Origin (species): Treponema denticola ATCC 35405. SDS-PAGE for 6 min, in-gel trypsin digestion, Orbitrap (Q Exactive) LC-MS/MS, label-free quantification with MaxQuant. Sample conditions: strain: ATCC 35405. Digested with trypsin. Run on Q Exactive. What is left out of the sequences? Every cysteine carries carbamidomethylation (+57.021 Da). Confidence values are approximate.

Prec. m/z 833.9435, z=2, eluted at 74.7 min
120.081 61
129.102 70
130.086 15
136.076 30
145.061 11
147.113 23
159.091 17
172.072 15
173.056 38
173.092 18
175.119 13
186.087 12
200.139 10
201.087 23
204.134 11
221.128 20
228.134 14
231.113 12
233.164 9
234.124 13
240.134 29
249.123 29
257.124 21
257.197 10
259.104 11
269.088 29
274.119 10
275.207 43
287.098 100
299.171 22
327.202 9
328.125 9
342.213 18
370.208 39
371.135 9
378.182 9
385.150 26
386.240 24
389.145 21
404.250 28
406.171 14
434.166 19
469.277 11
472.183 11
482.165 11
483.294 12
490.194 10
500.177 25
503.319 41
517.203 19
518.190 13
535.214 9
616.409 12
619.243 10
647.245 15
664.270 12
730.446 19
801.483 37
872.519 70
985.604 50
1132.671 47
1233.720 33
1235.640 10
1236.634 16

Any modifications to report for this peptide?
None.

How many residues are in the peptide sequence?
15 residues.

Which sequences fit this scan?
DGNFTFLAANIVEKK - 0.99

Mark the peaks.
* 287.10 = b(3)
* 872.52 = y(8)
* 129.10 = y(1)-H2O
* 120.08 = imm. F
* 985.60 = y(9)
* 1132.67 = y(10)
* 275.21 = y(2)
* 503.32 = y(4)
* 370.21 = int(LAAN)
* 173.06 = b(2)
* 801.48 = y(7)
* 1233.72 = y(11)
* 249.12 = int(FT)
* 269.09 = b(3)-H2O
* 404.25 = y(3)
* 386.24 = y(3)-H2O
* 147.11 = y(1)
* 299.17 = int(ANI)
* 257.12 = int(AAN)
* 221.13 = int(FT-CO)
* 434.17 = b(4)
* 517.20 = b(5)-H2O
* 730.45 = y(6)
* 172.07 = int(GN)
* 130.09 = y(1)-NH3
* 406.17 = a(4)
* 228.13 = int(NI)
* 518.19 = b(5)-NH3
* 231.11 = int(FT-H2O)
* 664.27 = b(6)-H2O
* 186.09 = int(AN)
* 259.10 = a(3)
* 145.06 = a(2)
* 200.14 = int(NI-CO)
* 257.20 = y(2)-H2O
* 535.21 = b(5)
* 327.20 = int(NIV)

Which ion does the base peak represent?
m/z 287.098 corresponds to b(3), i.e. the first 3 residues (DGN), charge 1+.

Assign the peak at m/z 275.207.
The ion y(2) accounts for m/z 275.207: the last 2 residues (KK), charge 1+.

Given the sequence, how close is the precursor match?
The calculated m/z comes out at 833.9436, for an error of -0.1 ppm.